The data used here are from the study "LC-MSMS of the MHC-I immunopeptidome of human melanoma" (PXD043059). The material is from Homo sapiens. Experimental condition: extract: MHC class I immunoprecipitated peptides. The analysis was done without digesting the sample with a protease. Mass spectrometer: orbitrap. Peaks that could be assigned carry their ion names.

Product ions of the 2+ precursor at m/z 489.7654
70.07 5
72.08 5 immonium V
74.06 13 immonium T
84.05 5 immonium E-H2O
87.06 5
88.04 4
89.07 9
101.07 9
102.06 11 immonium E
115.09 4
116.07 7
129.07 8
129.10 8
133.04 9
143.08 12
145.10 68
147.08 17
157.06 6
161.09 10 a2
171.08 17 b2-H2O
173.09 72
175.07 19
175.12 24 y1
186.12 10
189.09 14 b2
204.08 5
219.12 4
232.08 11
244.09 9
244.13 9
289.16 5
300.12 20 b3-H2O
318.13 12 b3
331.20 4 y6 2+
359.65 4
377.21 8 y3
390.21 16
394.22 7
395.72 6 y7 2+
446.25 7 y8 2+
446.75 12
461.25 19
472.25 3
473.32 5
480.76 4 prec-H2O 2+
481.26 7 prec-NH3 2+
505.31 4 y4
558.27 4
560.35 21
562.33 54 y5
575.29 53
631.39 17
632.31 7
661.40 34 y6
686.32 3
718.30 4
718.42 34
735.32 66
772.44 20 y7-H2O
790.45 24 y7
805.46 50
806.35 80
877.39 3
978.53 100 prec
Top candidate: STEVGKTTR
How sure: confident, 99%
Modifications: none
Monoisotopic mass: 977.5142 Da
Precursor mass error: +2.1 ppm
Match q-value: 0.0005
Protein: Ubiquitin carboxyl-terminal hydrolase 37 (USP37, Q86T82)
Position in protein: 968-976
Precursor neutral mass: 977.516 Da